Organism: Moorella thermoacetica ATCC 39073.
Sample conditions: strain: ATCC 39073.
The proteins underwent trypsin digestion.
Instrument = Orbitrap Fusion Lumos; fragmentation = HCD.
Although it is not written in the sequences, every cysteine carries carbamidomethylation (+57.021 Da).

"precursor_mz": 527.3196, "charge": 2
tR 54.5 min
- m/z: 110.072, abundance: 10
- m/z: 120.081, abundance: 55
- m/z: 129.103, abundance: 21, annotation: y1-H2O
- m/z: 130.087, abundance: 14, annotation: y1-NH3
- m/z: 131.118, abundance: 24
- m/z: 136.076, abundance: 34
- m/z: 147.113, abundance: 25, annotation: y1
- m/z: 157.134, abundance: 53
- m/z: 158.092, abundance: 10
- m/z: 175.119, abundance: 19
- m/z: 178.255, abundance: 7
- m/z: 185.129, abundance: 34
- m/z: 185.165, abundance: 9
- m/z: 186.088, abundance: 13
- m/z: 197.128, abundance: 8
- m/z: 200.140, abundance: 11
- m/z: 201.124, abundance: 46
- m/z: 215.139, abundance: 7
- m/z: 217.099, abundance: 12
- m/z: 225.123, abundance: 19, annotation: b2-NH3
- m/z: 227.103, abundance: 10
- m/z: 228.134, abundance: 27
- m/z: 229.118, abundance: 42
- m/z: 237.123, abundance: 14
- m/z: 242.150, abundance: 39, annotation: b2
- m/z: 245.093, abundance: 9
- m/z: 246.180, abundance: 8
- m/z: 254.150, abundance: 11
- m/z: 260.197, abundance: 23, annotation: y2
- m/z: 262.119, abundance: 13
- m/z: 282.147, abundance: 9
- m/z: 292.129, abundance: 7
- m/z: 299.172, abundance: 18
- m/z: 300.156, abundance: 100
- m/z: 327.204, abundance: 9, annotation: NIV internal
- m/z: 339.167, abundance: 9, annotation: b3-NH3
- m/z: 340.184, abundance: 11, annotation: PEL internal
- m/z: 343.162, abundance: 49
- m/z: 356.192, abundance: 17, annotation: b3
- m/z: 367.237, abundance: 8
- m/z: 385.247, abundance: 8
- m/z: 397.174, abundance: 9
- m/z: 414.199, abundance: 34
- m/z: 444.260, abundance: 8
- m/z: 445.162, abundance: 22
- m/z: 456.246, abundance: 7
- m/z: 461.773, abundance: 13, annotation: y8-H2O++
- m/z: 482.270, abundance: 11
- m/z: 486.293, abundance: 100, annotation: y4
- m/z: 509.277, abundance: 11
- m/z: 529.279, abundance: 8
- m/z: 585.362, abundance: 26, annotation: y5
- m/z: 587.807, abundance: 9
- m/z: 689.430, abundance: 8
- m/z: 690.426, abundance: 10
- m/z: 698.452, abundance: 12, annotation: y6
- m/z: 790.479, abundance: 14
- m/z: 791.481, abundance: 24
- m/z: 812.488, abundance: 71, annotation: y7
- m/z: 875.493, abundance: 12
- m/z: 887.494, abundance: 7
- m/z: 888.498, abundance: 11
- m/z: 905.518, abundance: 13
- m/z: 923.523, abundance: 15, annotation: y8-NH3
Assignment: LQNIVPELK (prob. 99%)
Modifications: none
Formula: C48H84N12O14
Calculated mass: 1052.6230 Da
Share of listed intensity explained: 32%
Observed mass: 1052.625 Da
Order not shown by the fragments: L1-Q2, P6-E7